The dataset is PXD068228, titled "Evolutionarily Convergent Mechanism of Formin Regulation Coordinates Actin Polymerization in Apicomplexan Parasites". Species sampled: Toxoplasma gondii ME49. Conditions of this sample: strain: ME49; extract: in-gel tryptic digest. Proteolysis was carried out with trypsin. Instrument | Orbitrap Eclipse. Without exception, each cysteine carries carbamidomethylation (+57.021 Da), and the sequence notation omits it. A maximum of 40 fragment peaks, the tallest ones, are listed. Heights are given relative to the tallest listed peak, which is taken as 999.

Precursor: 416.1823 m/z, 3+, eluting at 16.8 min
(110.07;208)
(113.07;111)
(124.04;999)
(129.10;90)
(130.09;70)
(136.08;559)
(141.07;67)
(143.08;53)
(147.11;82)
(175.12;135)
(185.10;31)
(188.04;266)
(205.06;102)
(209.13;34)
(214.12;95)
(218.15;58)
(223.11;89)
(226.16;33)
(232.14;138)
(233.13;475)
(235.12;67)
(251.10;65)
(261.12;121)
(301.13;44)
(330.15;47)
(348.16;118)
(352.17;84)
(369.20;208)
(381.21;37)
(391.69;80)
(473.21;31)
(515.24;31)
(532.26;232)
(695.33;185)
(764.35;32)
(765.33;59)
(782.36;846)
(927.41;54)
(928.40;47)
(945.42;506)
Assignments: 175.12 = y1; 232.14 = y2; 369.20 = y3; 185.10 = y3 2+; 532.26 = y4; 695.33 = y5; 782.36 = y6; 391.69 = y6 2+; 945.42 = y7; 473.21 = y7 2+; 205.06 = b2; 352.17 = y3-NH3; 515.24 = y4-NH3; 764.35 = y6-H2O; 765.33 = y6-NH3; 927.41 = y7-H2O; 928.40 = y7-NH3; 141.07 = b2-CH4SO; 223.11 = YS-CO internal; 233.13 = PY-CO internal; 251.10 = YS internal; 261.12 = PY internal; 301.13 = YH internal; 110.07 = Imm-H; 136.08 = Imm-Y
Sequence: GM[Oxidation]PYSYYHGR
Confidence: almost certain
Calculated monoisotopic mass: 1245.5237 Da
Mass error: +1.1 ppm
Intensity explained: 67%
Backbone bonds with an ion: 8 of 9
Residues the ladder does not order: G1-M2